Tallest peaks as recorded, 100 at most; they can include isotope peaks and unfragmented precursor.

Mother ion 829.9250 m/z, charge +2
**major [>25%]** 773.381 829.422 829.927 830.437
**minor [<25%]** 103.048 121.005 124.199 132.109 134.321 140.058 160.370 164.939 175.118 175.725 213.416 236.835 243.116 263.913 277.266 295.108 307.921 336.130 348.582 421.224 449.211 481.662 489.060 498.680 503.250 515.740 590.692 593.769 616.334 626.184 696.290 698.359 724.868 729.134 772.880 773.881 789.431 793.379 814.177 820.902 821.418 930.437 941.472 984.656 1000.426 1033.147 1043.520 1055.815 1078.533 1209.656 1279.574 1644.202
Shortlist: {"IPEYLIHFNGWNR": "confident"}
Molecular formula: C79H111N21O19
Calculated monoisotopic mass: 1657.8365 Da
Assignments:
mz,ion
175.118,y1
503.250,b4
616.334,b5
724.868,y11^2+
773.381,y12^2+
773.881,y12^2+ 13C
793.379,y6
821.418,precursor-NH3^2+
829.927,precursor^2+
930.437,y7
1043.520,y8

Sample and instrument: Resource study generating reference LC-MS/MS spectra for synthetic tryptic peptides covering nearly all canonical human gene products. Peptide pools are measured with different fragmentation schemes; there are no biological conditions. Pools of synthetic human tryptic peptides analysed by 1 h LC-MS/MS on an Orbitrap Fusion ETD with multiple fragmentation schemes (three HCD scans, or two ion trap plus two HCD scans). Experimental condition: run type: standard. How were the ions fragmented? By HCD. Origin: chemical peptide synthesis.